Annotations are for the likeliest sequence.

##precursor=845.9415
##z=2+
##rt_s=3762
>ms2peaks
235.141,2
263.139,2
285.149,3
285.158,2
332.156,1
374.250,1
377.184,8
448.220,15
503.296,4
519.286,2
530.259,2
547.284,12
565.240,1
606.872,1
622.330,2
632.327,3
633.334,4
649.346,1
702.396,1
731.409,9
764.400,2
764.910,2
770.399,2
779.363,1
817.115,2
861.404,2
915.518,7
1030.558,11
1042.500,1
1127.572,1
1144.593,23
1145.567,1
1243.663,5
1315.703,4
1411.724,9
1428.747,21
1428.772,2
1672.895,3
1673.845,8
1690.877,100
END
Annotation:
374.250 → y3
503.296 → y4
632.327 → y5
731.409 → y6
915.518 → y8
1030.558 → y9
1144.593 → y10
1243.663 → y11
622.330 → y11^2
1428.747 → y13
764.400 → y14^2
263.139 → b2
377.184 → b3
448.220 → b4
547.284 → b5
1127.572 → y10-NH3
649.346 → y12-NH3^2
1411.724 → y13-NH3
530.259 → b5-NH3
1042.500 → b10-NH3
235.141 → a2
1690.877 → parent
285.158 → int. VNA
Assignment: YVNAVNDALVEEAKR
Reliability: 99%
Calculated mass: 1689.8686 Da | Protein match: RemB (remB, A5FJC9) | Position in protein: 92-106 | Neutral mass: 1689.868 Da | Order not fixed by the main ion series: A8-L9, A13-R15

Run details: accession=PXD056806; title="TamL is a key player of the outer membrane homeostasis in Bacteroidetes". In terms of species, the sample is from Flavobacterium johnsoniae. The sample: medium: CYE medium. Protease: trypsin. Note that the instrument was timsTOF Pro.